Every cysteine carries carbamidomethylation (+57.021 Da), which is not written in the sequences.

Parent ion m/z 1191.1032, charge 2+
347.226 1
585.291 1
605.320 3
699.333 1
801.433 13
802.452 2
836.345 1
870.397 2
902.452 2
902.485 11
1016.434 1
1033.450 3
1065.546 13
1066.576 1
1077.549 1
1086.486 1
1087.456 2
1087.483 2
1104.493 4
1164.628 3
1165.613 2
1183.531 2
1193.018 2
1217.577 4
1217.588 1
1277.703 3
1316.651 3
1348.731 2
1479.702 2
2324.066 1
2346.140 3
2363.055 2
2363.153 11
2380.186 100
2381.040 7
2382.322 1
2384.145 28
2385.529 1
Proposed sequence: IDINENGNYALVYTPVEEISK - 0.99
Modifications: none | Elemental formula: C106H165N25O37 | Theoretical neutral mass: 2380.1798 Da | Explained intensity: 31% | Backbone bonds with an ion: 11 of 20 | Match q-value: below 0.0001 | Observed mass: 2380.192 Da | Order not fixed by the main ion series: I1-E5, G7-N8, P15-V16, I19-K21
Labelled peaks:
347.226 1 y3
585.291 1 b5
605.320 3 y5
699.333 1 b6
801.433 13 y7
802.452 2 ?
836.345 1 ?
870.397 2 b8
902.452 2 ?
902.485 11 y8
1016.434 1 b9-NH3
1033.450 3 b9
1065.546 13 y9
1066.576 1 ?
1077.549 1 ?
1086.486 1 b10-H2O
1087.456 2 b10-NH3
1087.483 2 b10-H2O isotope
1104.493 4 b10
1164.628 3 y10
1165.613 2 ?
1183.531 2 ?
1193.018 2 ?
1217.577 4 b11
1217.588 1 ?
1277.703 3 y11
1316.651 3 b12
1348.731 2 y12
1479.702 2 b13
2324.066 1 ?
2346.140 3 ?
2363.055 2 ?
2363.153 11 ?
2380.186 100 ?
2381.040 7 ?
2382.322 1 ?
2384.145 28 ?
2385.529 1 ?

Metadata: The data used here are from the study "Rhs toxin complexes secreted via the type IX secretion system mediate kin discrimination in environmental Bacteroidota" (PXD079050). Derived from Chryseobacterium nematophagum. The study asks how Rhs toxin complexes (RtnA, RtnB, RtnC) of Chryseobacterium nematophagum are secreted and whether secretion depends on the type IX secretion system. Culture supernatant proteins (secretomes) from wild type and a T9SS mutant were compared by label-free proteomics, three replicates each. Sample conditions: material: culture supernatant (secreted proteins); time: overnight culture; extract: TCA precipitation. Protease: trypsin. Mass spectrometer: timsTOF HT.